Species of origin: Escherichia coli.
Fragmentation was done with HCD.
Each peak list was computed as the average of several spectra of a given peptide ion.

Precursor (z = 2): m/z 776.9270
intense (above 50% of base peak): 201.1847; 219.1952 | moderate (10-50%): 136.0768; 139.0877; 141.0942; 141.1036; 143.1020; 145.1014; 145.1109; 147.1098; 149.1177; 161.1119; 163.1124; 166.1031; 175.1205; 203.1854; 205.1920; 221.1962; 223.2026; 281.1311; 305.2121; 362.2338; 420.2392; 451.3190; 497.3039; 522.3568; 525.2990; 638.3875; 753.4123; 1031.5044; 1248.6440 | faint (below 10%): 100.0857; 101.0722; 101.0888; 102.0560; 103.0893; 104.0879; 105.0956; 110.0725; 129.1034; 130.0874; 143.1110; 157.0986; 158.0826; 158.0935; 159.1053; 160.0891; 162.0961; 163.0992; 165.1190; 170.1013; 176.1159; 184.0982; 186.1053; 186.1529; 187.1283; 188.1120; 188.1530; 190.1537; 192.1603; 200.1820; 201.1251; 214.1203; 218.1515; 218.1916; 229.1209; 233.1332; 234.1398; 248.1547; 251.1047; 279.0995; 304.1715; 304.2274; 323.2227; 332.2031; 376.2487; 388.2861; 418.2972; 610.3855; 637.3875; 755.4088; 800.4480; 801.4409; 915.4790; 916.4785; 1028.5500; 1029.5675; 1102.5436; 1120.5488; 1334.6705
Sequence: (itraq8)-GYLDYDAK(itraq8) [0.99]
Mods: an iTRAQ 8-plex tag on the N-terminus and an iTRAQ 8-plex tag on K8; Share of listed intensity explained: 27%; Cleavages seen: 7 of 7; Protein's organism: Escherichia coli; Residues the ladder does not order: none
Fragment matches: 136.0768 [Y immonium]; 305.2121 [cleaved tag]; 362.2338 [b1]; 451.3190 [y1]; 497.3039 [a2]; 522.3568 [y2]; 525.2990 [b2]; 610.3855 [a3]; 637.3875 [y3]; 638.3875 [b3]; 753.4123 [b4]; 800.4480 [y4]; 801.4409 [y4+i]; 915.4790 [y5]; 916.4785 [b5]; 1028.5500 [y6]; 1029.5675 [y6+i]; 1031.5044 [b6]; 1102.5436 [b7]